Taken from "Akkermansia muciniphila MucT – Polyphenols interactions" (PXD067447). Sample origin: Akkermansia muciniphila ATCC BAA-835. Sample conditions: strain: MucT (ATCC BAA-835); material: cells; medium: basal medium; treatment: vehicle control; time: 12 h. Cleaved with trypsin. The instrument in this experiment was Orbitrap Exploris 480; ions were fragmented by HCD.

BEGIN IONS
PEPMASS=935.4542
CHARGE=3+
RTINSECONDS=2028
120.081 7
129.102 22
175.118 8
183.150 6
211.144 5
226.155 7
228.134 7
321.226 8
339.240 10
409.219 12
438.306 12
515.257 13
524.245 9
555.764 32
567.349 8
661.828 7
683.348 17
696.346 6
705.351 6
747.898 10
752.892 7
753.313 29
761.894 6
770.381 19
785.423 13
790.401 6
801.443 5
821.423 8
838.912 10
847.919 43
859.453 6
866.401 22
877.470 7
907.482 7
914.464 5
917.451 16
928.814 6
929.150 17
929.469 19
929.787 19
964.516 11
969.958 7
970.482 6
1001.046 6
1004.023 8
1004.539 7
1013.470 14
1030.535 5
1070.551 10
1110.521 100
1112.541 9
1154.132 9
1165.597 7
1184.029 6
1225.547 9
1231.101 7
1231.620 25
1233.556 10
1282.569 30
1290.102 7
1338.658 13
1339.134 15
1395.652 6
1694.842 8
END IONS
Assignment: KPIVEFSYKDDSLGDPFINDDYAR [99%]
Mods: none | Chemical formula: C127H186N30O42 | Theoretical neutral mass: 2803.3341 Da | Precursor error: +2.4 ppm | Intensity explained: 60% | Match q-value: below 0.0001 | Protein: Phosphoribosylaminoimidazole-succinocarboxamide synthase (purC, B2UP00) | Taxon: Akkermansia muciniphila | Residues the ladder does not order: K1-P2, F6-S7, K9-D11, N19-D20, Y22-A23
What each peak is: y1 +R 175.118; y3 +YA 409.219; y4 +D 524.245; y6 +ND 753.313; y7 +I 866.401; y8 +F 1013.470; y9 +P 1110.521; y9++ 555.764; y10 +D 1225.547; y11 +G 1282.569; y12 +L 1395.652; y20++ 1184.029; y21++ +V 1233.556; y22++ +I 1290.102; b2 +KP 226.155; b3 +I 339.240; b4 +V 438.306; b5 +E 567.349; b7 +FS 801.443; b8 +Y 964.516; b11++ +KDD 661.828; b12++ +S 705.351; b13++ +L 761.894; b14++ +G 790.401; b15 +D 1694.842; b15++ 847.919; b3-H2O 321.226; b4-NH3++ 211.144; b12-H2O++ 696.346; b13-H2O++ 752.892; b15-H2O++ 838.912; p-NH3+++ 929.787; int. IN 228.134; immonium F 120.081